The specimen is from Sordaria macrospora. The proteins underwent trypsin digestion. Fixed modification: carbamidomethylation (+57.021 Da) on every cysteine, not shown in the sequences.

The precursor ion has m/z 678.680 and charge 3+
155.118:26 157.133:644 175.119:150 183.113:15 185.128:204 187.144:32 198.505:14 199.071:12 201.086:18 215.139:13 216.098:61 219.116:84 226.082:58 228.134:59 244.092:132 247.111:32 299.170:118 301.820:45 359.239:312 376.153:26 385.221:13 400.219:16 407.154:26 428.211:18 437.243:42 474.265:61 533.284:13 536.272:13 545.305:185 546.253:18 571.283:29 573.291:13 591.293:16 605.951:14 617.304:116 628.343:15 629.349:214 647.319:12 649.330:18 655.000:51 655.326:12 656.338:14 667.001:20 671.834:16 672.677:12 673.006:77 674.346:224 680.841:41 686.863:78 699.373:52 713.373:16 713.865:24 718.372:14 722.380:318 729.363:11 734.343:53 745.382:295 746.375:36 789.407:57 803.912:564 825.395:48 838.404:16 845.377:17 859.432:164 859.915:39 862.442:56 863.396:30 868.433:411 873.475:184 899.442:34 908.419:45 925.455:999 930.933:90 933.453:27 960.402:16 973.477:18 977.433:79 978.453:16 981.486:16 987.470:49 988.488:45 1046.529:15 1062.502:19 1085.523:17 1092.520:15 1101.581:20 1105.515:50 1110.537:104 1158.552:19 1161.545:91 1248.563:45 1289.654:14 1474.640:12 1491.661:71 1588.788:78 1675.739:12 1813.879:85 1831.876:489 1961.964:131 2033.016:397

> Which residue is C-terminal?
R, arginine.

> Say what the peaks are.
- y1, 175.119
- y3, 359.239
- y4, 474.265
- y5, 545.305
- y6, 674.346
- y7, 745.382
- y8, 873.475
- y8^2, 437.243
- y9, 988.488
- y10, 1101.581
- y11^2, 629.349
- y12^2, 686.863
- y13^2, 722.380
- y14^2, 803.912
- y15^2, 868.433
- y16^2, 925.455
- y16^3, 617.304
- y17^3, 655.000
- b2, 185.128
- b3, 299.170
- b4, 428.211
- b8, 933.453
- b9, 1046.529
- b10, 1161.545
- b11, 1289.654
- b12^2, 680.841
- b15^2, 838.404
- y6-H2O, 656.338
- y13-H2O^2, 713.373
- y13-NH3^2, 713.865
- y14-H2O, 1588.788
- y15-H2O^2, 859.432
- y15-NH3^2, 859.915
- y16-H2O, 1831.876
- y17-NH3^2, 973.477
- b12-H2O^2, 671.834
- a2, 157.133
- a4, 400.219
- precursor-H2O^3, 672.677
- precursor-NH3^3, 673.006
- int. AE, 201.086
- int. NE-CO, 216.098
- int. NE-H2O, 226.082
- int. LN, 228.134
- int. NE, 244.092
- int. DRL, 385.221
- int. NEY, 407.154

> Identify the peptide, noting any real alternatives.
ALNEYADRLDKAEADAIR
Reliability: 0.99
Looks chimeric with: M[Oxidation]VEGVFSSEIDK (2+), giving b2 247.111, b3 376.153, y7 825.395, y9 981.486, y10 1110.537